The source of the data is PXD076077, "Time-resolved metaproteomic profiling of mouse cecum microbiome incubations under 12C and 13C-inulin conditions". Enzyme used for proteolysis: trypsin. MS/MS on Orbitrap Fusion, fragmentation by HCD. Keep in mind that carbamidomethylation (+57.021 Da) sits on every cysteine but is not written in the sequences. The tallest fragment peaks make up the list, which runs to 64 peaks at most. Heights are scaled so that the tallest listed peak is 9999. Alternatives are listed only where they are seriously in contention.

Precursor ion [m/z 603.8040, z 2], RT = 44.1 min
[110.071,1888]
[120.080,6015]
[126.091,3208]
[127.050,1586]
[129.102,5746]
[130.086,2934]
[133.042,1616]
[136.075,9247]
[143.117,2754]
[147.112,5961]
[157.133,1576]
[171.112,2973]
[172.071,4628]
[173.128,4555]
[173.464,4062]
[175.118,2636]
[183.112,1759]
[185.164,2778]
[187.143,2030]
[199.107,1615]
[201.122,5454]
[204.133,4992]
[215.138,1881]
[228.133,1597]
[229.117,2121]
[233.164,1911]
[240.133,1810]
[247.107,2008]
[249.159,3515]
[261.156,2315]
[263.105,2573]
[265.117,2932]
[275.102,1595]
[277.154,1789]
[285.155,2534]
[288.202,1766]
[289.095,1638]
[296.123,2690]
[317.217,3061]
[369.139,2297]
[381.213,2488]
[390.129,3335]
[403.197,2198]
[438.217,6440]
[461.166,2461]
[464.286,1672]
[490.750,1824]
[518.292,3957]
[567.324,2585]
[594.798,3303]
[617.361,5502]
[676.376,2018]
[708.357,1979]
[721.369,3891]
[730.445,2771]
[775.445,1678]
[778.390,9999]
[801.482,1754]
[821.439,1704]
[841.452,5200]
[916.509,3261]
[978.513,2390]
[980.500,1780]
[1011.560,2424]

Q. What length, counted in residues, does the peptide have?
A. Number of residues: 10.

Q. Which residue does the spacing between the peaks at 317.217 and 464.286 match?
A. The step is 147.069; phenylalanine (F) has residue mass 147.068 and matches it.

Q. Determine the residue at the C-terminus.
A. Lysine, K.

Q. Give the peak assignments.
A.
147.11: y1+
204.13: y2+
317.22: y3+
464.29: y4+
708.36: y6+
821.44: y7+
129.10: y1-H2O+
130.09: y1-NH3+
369.14: b3-NH3+
594.80: parent-H2O++
120.08: immonium F

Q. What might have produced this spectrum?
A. QEQLDEFLGK
Confidence: almost certain, 99%
Other candidates: nothing close

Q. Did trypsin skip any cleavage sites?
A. None were missed.

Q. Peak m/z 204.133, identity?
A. m/z 204.133 = y2+; the last 2 residues (GK), charge 1+.